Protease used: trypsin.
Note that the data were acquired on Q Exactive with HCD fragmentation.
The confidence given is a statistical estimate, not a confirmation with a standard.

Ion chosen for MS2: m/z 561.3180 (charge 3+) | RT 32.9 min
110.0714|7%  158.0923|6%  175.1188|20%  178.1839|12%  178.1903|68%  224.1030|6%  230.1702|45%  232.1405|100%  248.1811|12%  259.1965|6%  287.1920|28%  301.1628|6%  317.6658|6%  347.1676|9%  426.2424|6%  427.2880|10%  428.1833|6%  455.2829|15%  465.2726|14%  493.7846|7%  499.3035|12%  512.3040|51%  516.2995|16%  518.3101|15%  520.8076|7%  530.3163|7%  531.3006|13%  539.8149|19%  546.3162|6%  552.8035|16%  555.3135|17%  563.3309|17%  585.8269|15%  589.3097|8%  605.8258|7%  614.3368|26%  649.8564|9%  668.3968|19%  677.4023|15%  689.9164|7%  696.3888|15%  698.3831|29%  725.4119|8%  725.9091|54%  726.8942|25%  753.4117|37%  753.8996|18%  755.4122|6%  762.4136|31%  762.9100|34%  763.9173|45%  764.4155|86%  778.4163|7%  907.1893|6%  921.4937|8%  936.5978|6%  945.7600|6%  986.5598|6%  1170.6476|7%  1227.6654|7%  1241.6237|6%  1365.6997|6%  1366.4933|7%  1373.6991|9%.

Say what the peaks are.
175.1188,y1 +R
232.1405,y2 +G
347.1676,y3 +D
465.2726,y7 2+
986.5598,y8 +G
493.7846,y8 2+
1170.6476,y10 +PS
585.8269,y10 2+
1227.6654,y11 +G
614.3368,y11 2+
649.8564,y12 2+ +A
698.3831,y13 2+ +P
287.1920,b1 +(tmt)-G
455.2829,b3 +PA
512.3040,b4 +G
696.3888,b6 +PS
753.4117,b7 +G
921.4937,b9 +PA
668.3968,b11 2+ +GK(tmt)
725.9091,b12 2+ +D
158.0923,y1-NH3
605.8258,y11-NH3 2+
259.1965,a1
427.2880,a3
725.4119,a7
555.3135,parent-H2O 3+
530.3163,internal GK(tmt)D
230.1702,cleaved tag

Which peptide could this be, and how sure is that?
(tmt)-GPAGPSGPAGK(tmt)DGR (prob. 99%)

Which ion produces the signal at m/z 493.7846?
mz=493.7846; ion=y8 2+; description=the last 8 residues (GPAGKDGR), charge 2+

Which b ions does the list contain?
b1, b3, b4, b6, b7, b9, b11 and b12.

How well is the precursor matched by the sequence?
The computed m/z is 561.3177; the error is therefore +0.5 ppm.